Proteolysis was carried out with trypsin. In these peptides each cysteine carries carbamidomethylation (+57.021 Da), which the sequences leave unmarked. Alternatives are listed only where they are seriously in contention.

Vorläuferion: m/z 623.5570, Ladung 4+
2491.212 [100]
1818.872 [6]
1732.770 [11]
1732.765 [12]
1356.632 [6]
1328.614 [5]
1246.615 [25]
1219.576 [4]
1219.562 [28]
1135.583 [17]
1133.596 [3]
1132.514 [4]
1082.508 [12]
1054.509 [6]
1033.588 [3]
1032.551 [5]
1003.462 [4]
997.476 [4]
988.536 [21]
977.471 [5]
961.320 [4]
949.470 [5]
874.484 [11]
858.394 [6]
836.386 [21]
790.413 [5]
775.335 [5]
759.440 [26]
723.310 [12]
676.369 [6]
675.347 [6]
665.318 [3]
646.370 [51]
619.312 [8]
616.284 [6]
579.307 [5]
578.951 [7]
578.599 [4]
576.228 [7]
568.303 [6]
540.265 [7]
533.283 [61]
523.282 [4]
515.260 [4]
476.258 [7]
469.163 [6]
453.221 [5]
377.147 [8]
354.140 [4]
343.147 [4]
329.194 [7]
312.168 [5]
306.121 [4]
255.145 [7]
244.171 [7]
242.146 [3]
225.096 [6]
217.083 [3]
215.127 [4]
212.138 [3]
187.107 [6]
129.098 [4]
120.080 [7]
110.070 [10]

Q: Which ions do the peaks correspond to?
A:
- 329.194: y3
- 476.258: y4
- 533.283: y5
- 646.370: y6
- 759.440: y7
- 874.484: y8
- 988.536: y9
- 1135.583: y10
- 568.303: y10++
- 790.413: y14++
- 579.307: y15+++
- 225.096: b2
- 354.140: b3
- 469.163: b4
- 1219.576: b11
- 1356.632: b12
- 1732.770: b15
- 255.145: y2-NH3
- 312.168: y3-NH3
- 858.394: b15-NH3++
- 619.312: parent-NH3++++
- 2491.212: parent
- 217.083: SE internal
- 377.147: FND internal
- 110.070: immonium H
- 120.080: immonium F

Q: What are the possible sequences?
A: HSEDTADRPPLHFNDLLGFGPR (prob. 0.99)

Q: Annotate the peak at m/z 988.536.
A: The annotation at m/z 988.536 is y9, which stands for the last 9 residues (NDLLGFGPR), charge 1+.

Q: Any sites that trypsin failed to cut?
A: The peptide contains none.

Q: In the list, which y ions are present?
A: y3, y4, y5, y6, y7, y8, y9, y10, y14 and y15.